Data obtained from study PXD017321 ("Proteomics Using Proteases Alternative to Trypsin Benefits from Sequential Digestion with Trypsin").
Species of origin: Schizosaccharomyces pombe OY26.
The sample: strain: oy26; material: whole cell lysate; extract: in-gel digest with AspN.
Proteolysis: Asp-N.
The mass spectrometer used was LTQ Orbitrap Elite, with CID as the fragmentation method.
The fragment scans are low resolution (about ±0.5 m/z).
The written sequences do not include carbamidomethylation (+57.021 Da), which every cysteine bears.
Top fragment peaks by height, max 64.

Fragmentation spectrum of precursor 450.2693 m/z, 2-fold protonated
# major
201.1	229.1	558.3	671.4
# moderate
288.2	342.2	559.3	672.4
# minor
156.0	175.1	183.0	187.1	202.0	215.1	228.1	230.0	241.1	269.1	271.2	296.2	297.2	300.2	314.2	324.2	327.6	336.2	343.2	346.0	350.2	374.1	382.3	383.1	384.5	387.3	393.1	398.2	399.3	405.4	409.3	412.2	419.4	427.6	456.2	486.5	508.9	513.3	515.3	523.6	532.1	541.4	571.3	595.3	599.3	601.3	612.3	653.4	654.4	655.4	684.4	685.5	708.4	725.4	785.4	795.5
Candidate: DLLNGVIR (confidence 99%)
Mods: none; Elemental formula: C39H70N12O12; Calculated monoisotopic mass: 898.5236 Da; Precursor error: +0.5 ppm; Intensity explained: 74%; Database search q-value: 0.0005; From protein: T-complex protein 1 subunit alpha (cct1, O94501); Taxon: Schizosaccharomyces pombe; Order taken from the database: D1-L2
Peak annotations: 175.1 [y(1)] | 201.1 [a(2)] | 229.1 [b(2)] | 271.2 [y(2)-NH3] | 288.2 [y(2)] | 314.2 [a(3)] | 324.2 [b(3)-H2O] | 336.2 [y(6)²⁺] | 342.2 [b(3)] | 387.3 [y(3)] | 456.2 [b(4)] | 513.3 [b(5)] | 541.4 [y(5)-NH3] | 558.3 [y(5)] | 559.3 [y(5) isotope] | 595.3 [b(6)-NH3] | 612.3 [b(6)] | 654.4 [y(6)-NH3] | 655.4 [y(6)-NH3 isotope] | 671.4 [y(6)] | 672.4 [y(6) isotope] | 708.4 [b(7)-NH3] | 725.4 [b(7)]